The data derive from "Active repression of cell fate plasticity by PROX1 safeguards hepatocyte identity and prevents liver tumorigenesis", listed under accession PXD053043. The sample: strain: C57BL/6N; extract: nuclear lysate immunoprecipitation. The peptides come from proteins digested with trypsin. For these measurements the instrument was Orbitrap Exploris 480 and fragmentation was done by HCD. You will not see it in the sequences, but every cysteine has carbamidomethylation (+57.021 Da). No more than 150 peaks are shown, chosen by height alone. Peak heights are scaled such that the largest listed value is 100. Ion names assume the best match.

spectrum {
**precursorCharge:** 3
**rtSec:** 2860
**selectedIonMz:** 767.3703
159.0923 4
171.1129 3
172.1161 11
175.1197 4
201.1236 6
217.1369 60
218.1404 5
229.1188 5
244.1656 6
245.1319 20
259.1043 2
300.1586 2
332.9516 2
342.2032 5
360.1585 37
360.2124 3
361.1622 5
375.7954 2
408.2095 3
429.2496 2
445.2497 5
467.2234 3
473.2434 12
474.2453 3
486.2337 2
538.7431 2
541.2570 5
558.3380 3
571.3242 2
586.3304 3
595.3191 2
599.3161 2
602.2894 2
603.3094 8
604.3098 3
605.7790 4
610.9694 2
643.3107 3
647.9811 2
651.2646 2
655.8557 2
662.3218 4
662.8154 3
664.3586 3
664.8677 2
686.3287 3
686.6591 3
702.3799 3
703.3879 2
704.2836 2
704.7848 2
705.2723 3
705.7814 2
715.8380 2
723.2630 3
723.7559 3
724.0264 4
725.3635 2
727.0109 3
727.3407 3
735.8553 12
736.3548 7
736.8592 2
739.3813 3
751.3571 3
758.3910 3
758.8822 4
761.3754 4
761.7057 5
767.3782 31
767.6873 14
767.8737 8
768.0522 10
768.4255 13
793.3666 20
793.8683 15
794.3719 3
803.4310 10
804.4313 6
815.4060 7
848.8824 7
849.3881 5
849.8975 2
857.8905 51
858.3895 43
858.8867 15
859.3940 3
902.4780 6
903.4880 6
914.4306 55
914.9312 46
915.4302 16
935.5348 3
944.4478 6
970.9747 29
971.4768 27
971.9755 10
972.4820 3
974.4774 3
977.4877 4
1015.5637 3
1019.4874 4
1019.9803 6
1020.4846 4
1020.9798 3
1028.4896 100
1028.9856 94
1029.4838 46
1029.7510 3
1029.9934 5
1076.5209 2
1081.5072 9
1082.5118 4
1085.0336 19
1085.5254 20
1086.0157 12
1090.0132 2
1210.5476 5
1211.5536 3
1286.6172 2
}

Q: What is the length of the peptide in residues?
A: The peptide is 18 residues long.

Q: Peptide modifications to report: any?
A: No reportable modification.

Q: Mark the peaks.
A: 175.12 is y1 +R; 467.22 is y3 +YE; 595.32 is y4 +K; 758.39 is y5 +Y; 815.41 is y6 +G; 408.21 is y6(2+); 944.45 is y7 +E; 1081.51 is y8 +H; 541.26 is y8(2+); 1210.55 is y9 +E; 605.78 is y9(2+); 662.32 is y10(2+) +L; 735.86 is y11(2+) +F; 793.37 is y12(2+) +D; 857.89 is y13(2+) +E; 914.43 is y14(2+) +L; 970.97 is y15(2+) +L; 1028.49 is y16(2+) +D; 1085.03 is y17(2+) +L; 245.13 is b2 +ML; 360.16 is b3 +D; 473.24 is b4 +L; 586.33 is b5 +L; 848.88 is y13-18(2+); 1019.49 is y16-18(2+); 1019.98 is y16-17(2+); 1076.52 is y17-17(2+); 217.14 is a2; 445.25 is a4; 201.12 is internal LD-28; 229.12 is internal LD; 342.20 is internal LDL; 218.14 is a2 iso1; 361.16 is b3 iso1; 474.25 is b4 iso1; 736.35 is y11(2+) iso1; 736.86 is y11(2+) iso2; 793.87 is y12(2+) iso1; 794.37 is y12(2+) iso2; 849.39 is y13-18(2+) iso1; 849.90 is y13-18(2+) iso2; 858.39 is y13(2+) iso1; 858.89 is y13(2+) iso2; 859.39 is y13(2+) iso3; 914.93 is y14(2+) iso1; 915.43 is y14(2+) iso2; 971.48 is y15(2+) iso1; 971.98 is y15(2+) iso2; 972.48 is y15(2+) iso3; 1020.48 is y16-17(2+) iso1; 1020.98 is y16-17(2+) iso2; 1028.99 is y16(2+) iso1; 1029.48 is y16(2+) iso2; 1029.99 is y16(2+) iso3; 1082.51 is y8 iso1; 1211.55 is y9 iso1

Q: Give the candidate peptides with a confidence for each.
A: MLDLLEDFLEHEGYKYER
ID confidence: 0.99

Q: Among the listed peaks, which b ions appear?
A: b2, b3, b4 and b5.

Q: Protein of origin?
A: Chromodomain-helicase-DNA-binding protein 4 (Chd4, Q6PDQ2), residues 1071 to 1088.

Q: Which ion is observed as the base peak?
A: The signal at m/z 1028.4896 is annotated y16(2+): the last 16 residues (DLLEDFLEHEGYKYER), charge 2+.

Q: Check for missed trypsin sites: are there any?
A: 1; cleavage was missed after K15.